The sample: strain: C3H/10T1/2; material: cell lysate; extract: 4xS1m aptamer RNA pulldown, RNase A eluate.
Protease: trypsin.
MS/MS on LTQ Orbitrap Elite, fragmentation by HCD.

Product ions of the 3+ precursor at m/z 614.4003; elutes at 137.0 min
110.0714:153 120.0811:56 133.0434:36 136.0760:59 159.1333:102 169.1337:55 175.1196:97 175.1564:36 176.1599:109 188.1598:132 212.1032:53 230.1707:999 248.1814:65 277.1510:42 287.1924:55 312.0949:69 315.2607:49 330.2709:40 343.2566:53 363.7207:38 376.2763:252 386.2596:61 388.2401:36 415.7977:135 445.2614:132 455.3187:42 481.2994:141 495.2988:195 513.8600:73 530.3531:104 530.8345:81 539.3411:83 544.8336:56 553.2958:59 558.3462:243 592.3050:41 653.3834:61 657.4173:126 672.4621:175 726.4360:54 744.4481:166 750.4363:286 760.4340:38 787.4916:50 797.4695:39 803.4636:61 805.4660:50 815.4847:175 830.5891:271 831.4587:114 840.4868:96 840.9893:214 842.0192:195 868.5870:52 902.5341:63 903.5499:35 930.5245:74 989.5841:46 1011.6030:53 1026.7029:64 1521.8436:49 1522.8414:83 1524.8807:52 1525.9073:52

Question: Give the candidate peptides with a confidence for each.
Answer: (tmt)-GTGIVSAPVPK(tmt)K(tmt)
Chance of being right: 99%

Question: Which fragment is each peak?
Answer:
230.1707,cleaved tag
830.5891,y3
376.2763,y1
558.3462,b4
815.4847,b7
744.4481,b6
415.7977,y3^2
445.2614,b3
657.4173,b5
530.3531,a4
513.8600,y5^2
1026.7029,y5
287.1924,b1
726.4360,b6-H2O
1011.6030,b9
787.4916,a7
797.4695,b7-H2O
388.2401,b2

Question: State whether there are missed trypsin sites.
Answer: The peptide has 1, after K11.

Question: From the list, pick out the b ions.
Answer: b1, b2, b3, b4, b5, b6, b7 and b9.